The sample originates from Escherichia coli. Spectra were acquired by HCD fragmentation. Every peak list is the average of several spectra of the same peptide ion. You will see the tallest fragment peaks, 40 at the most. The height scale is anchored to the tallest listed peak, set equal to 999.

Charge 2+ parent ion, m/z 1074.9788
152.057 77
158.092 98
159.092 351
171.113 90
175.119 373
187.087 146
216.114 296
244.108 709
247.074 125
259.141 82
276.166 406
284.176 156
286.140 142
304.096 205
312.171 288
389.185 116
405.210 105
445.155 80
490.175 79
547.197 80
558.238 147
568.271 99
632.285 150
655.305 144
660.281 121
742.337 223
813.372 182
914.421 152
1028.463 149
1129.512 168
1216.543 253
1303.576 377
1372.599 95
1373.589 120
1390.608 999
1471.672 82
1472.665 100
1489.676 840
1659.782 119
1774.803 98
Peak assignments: 1390.608: y13; 1489.676: y14; 244.108: b2; 276.166: y2; 1303.576: y12; 175.119: y1; 159.092: imm W; 216.114: a2; 1216.543: y11; 742.337: y6; 304.096: int(MDG); 813.372: y7; 1129.512: y10; 914.421: y8; 632.285: a6; 1028.463: y9; 655.305: y5; 286.140: int(DGI); 247.074: int(MD); 660.281: b6; 1373.589: y13-NH3; 1659.782: y16; 405.210: y3; 1472.665: y14-H2O isotope; 568.271: y4; 1774.803: y17; 158.092: y1-NH3; 1372.599: y13-H2O; 171.113: int(GI); 259.141: y2-NH3; 1471.672: y14-H2O; 547.197: b5; 490.175: b4
Ranking: {"GWMDGIVSSSTNTASSYETR": "99%"}
Chemical formula: C89H137N25O35S | Bond coverage: 18 of 19 | Stretches of unproven order: G1-W2